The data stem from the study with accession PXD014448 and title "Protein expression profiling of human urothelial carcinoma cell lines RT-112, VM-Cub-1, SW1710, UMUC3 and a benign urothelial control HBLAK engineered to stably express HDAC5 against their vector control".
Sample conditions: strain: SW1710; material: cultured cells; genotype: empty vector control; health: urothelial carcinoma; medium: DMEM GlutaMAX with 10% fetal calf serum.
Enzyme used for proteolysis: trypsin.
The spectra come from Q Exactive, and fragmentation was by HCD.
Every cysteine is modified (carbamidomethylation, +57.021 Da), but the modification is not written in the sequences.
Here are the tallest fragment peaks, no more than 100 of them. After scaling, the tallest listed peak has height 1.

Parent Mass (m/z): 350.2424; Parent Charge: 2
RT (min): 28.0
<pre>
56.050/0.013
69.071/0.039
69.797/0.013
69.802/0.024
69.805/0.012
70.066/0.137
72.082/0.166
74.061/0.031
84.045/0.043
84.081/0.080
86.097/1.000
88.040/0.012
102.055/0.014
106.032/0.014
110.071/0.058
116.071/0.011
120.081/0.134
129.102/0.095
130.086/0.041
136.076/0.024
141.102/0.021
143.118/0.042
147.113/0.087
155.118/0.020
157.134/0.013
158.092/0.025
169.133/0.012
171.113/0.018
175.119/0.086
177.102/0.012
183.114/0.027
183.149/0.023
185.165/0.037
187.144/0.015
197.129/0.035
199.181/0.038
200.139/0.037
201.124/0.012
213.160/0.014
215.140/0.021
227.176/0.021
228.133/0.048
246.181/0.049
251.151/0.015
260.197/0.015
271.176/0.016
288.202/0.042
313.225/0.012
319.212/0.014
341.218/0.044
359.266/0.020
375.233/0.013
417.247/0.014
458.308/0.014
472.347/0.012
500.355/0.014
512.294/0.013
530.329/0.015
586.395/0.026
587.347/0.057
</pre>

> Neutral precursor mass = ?
In daltons, 698.470, from (m/z − 1.00728) × 2.

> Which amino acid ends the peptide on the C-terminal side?
K (lysine).

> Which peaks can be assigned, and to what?
y(1) at 147.11, y(2) at 260.20, y(3) at 359.27, y(4) at 472.35, b(2) at 171.11, b(3) at 228.13, b(4) at 341.22, y(1)-H2O at 129.10, y(1)-NH3 at 130.09, a(2) at 143.12, a(3) at 200.14, a(4) at 313.23, internal-LV-CO at 185.17, internal-LV at 213.16, imm(V) at 72.08, imm(K-NH3) at 84.08, imm(L/I) at 86.10

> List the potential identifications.
- VAGLVLK, probability 90%

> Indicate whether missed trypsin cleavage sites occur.
Zero missed sites.

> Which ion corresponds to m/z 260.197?
The ion at m/z 260.197 is y(2), corresponding to the last 2 residues (LK), charge 1+.

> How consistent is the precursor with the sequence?
The mass error is +1.7 ppm, as the calculated m/z is 350.2418.